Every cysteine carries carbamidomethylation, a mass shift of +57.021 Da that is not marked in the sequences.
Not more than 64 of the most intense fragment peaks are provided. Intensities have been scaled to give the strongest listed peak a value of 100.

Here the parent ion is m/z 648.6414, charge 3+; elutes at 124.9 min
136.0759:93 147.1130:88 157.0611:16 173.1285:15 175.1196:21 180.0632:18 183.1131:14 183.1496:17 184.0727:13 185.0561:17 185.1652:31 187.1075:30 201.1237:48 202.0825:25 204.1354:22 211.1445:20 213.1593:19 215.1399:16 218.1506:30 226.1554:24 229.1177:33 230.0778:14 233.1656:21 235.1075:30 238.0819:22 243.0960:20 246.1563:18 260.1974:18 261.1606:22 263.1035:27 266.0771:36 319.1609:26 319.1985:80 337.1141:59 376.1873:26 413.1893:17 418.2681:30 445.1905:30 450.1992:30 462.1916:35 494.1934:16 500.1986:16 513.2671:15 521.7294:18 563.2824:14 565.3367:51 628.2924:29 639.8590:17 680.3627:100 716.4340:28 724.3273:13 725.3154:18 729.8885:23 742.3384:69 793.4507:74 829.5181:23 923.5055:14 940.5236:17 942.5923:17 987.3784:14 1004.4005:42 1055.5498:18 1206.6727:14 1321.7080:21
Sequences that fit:
1) KPTADDNM[Oxidation]DFLDFVTAK - 99%
Mods: oxidation on M8
Chemical formula: C85H130N20O30S
Mass error: +2.1 ppm
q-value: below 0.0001
Protein: Nucleolar protein 16 (CELE_F49E2.5, A0A4V0IKJ7)
Protein's organism: Caenorhabditis elegans
Precursor neutral mass: 1942.902 Da
Labelled peaks:
y1+ 147.1130
y2+ 218.1506
y3+ 319.1985
y4+ 418.2681
y5+ 565.3367
y6+ 680.3627
y7+ 793.4507
y8+ 940.5236
y9+ 1055.5498
b2+ 226.1554
b5+ 513.2671
b6+ 628.2924
b7+ 742.3384
b8++ 445.1905
b9+ 1004.4005
y2-NH3+ 201.1237
b7-H2O+ 724.3273
b7-NH3+ 725.3154
b9-NH3+ 987.3784
b9-NH3++ 494.1934
int DN-CO 202.0825
int LD 229.1177
int DN 230.0778
int FL-CO 233.1656
int DF-CO 235.1075
int FL 261.1606
int DF 263.1035
int DFL 376.1873
int PTADD 500.1986

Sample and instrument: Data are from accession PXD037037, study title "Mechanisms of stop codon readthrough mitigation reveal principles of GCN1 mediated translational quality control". Species in the dataset: Caenorhabditis elegans and Homo sapiens. Digestion: trypsin. Tandem mass spectra were obtained on Q Exactive HF by means of HCD fragmentation.